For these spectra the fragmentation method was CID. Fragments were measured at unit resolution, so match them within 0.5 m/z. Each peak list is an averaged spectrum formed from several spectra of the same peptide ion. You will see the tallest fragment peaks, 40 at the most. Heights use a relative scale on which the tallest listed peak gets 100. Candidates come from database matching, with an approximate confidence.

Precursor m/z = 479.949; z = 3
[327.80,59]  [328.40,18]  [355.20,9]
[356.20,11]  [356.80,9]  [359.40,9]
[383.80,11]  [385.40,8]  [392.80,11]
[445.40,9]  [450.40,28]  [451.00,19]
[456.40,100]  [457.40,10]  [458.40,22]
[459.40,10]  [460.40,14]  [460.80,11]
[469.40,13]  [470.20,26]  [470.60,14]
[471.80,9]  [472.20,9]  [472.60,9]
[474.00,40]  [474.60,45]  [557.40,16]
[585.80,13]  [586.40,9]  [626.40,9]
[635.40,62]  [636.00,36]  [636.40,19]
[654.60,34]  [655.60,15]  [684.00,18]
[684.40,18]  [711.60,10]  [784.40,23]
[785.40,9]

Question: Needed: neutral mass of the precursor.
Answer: The value is 1436.825 Da, the product of (m/z − 1.00728) and 3.

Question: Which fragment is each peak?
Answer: y3 359.40 | y4 458.40 | y5 557.40 | y6 654.60 | y6^2+ 327.80 | y7 711.60 | y11^2+ 585.80 | y12^2+ 635.40 | y13^2+ 684.00 | y13^3+ 456.40 | b8 784.40 | b8^2+ 392.80 | precursor-H2O^3+ 474.00 | y6 iso1 655.60 | b8 iso1 785.40

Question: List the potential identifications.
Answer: APVKEDSGPVVVLK (confident)

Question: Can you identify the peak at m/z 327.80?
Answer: That peak, m/z 327.80, is y6^2+: the last 6 residues (PVVVLK), charge 2+.